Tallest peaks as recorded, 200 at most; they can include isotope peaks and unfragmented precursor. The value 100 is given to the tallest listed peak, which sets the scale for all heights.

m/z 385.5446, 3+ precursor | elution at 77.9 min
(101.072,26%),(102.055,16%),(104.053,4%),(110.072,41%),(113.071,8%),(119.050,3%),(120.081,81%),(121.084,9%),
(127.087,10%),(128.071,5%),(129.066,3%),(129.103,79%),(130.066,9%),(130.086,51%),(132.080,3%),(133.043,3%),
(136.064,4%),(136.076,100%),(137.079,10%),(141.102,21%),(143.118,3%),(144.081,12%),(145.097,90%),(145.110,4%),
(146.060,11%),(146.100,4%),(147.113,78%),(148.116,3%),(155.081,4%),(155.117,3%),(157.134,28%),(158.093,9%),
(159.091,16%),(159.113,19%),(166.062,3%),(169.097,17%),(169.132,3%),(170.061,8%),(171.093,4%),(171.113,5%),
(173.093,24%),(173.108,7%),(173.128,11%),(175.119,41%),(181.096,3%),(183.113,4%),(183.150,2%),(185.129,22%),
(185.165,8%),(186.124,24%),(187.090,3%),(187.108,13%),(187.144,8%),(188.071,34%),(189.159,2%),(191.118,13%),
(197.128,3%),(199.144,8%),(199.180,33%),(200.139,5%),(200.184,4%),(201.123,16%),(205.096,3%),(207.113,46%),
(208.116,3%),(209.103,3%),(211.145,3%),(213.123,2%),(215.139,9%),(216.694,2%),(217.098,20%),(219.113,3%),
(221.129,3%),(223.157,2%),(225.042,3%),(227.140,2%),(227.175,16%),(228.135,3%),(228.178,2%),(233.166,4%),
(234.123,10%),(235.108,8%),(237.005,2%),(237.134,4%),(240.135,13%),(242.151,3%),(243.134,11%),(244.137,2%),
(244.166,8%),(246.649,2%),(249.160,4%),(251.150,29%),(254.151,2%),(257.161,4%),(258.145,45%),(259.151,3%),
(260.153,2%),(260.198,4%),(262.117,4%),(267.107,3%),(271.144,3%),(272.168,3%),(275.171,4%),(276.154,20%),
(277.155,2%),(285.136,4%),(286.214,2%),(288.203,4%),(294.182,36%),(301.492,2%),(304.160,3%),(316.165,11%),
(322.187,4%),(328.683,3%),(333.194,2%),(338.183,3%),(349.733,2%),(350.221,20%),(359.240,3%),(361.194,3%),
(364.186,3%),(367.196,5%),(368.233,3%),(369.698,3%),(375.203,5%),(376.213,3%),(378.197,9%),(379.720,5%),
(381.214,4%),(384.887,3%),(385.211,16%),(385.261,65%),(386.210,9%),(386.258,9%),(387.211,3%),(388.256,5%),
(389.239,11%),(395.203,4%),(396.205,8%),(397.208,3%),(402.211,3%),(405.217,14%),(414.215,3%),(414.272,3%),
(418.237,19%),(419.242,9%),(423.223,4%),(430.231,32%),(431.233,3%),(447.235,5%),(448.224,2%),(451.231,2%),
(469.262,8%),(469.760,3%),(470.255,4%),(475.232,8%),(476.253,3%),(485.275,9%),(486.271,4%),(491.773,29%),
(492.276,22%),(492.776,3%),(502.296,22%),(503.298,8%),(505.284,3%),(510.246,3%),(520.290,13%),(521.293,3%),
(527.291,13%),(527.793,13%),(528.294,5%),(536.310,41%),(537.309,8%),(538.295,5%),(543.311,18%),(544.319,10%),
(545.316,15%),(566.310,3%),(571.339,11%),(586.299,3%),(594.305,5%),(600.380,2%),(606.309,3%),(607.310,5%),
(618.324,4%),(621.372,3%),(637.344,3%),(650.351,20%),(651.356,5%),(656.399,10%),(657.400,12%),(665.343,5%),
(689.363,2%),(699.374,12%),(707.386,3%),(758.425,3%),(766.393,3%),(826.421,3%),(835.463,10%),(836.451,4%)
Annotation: immonium E = 102.055, immonium F = 120.081, immonium F+i = 121.084, y1-H2O = 129.103, y2-NH3²⁺ = 130.066, y1-NH3 = 130.086, a2 = 145.097, a2+i = 146.100, y1 = 147.113, y1+i = 148.116, b2-H2O = 155.081, b2 = 173.093, y2-H2O = 258.145, y2-H2O+i = 259.151, y2 = 276.154, y2+i = 277.155, internal NFI = 375.203, y3 = 389.239, y6²⁺ = 418.237, internal FK[+57.0215]N = 447.235, y7²⁺ = 491.773, y7²⁺+i = 492.276, y7²⁺+2i = 492.776, y8²⁺ = 527.291, y8²⁺+i = 527.793, y8²⁺+2i = 528.294, y4 = 536.310, y4+i = 537.309, internal FK[+57.0215]NF = 594.305, y5 = 650.351, y5+i = 651.356, b6 = 766.393, y6 = 835.463
Match: TAFK[+57.0215]NFIEK
Match probability: 90%
Could also be: nothing close
Precursor error: -1.0 ppm
Matched intensity: 33%
Bond coverage: 8 of 8
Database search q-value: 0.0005
Neutral mass: 1153.612 Da
Order taken from the database: none

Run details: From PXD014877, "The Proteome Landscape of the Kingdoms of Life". Recorded for this sample: organism: Gallus gallus; fraction: high-pH fraction 7. The proteins were cleaved with trypsin. Instrument used: Q Exactive. Fragmentation used: HCD.